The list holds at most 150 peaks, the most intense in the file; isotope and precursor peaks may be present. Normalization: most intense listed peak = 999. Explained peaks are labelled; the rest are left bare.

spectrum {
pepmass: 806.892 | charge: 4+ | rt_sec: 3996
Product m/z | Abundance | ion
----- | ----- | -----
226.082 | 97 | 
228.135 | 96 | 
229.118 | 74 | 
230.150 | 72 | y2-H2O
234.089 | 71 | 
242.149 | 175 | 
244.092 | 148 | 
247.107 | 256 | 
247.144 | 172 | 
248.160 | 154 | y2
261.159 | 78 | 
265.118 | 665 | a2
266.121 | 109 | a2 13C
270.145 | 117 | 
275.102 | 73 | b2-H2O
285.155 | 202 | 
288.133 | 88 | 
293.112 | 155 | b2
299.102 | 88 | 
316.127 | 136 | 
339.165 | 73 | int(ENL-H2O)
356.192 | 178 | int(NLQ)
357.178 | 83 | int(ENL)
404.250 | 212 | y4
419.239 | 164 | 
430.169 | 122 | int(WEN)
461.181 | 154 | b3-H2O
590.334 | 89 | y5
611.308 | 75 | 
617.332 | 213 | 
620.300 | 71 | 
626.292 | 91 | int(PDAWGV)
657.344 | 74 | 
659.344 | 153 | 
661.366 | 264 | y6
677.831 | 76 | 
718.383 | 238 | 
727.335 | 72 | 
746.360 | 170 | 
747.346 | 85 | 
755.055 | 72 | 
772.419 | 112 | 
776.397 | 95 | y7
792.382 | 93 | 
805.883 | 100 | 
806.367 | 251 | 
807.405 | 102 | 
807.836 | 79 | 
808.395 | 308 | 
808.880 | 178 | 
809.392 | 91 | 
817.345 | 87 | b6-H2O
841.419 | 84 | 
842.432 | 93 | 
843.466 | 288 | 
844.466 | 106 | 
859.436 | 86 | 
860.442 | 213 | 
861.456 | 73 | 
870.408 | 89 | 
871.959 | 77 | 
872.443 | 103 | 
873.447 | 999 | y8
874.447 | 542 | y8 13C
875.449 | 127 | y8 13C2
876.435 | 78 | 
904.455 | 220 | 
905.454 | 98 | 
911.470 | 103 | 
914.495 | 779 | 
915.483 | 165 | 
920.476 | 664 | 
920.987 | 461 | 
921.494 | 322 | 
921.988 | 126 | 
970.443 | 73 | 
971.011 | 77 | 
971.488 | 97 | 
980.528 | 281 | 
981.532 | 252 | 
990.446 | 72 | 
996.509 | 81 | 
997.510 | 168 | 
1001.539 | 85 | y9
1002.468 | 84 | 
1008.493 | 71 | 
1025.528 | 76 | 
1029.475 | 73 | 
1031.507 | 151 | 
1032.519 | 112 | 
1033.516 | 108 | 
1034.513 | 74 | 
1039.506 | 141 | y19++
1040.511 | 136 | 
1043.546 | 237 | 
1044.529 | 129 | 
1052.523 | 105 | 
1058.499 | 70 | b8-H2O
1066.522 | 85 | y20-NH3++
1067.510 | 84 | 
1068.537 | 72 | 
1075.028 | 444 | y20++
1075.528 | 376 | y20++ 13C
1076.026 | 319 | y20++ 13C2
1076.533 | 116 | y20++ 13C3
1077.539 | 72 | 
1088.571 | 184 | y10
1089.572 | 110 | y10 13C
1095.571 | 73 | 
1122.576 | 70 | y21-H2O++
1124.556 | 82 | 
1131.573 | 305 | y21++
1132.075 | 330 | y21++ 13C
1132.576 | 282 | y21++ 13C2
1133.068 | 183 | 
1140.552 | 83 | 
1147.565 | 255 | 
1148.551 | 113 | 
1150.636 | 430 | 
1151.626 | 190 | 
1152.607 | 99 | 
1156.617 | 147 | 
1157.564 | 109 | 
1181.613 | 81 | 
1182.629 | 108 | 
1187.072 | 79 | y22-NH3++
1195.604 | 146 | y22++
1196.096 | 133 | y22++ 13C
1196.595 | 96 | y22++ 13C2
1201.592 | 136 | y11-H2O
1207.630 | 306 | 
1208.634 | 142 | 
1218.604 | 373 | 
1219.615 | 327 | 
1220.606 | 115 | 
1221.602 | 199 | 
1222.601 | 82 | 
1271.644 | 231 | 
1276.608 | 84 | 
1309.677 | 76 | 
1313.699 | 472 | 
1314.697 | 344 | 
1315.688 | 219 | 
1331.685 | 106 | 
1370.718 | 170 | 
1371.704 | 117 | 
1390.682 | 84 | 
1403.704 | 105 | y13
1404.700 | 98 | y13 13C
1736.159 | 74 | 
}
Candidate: EYWENLQIASGRPYNPSMSKPDAWGVTK 99%
PTMs: none
Elemental formula: C145H214N38O44S
Share of listed intensity explained: 32%
Bonds covered: 14 of 27
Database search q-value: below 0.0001
Measured neutral mass: 3223.539 Da
Order not fixed by the main ion series: E1-Y2, W3-L6, S10-N15, P16-M18, G25-V26, T27-K28

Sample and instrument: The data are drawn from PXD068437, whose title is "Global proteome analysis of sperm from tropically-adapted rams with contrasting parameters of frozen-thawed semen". The biological material was derived from Ovis aries. Digestion: trypsin. MS used: Q Exactive Plus.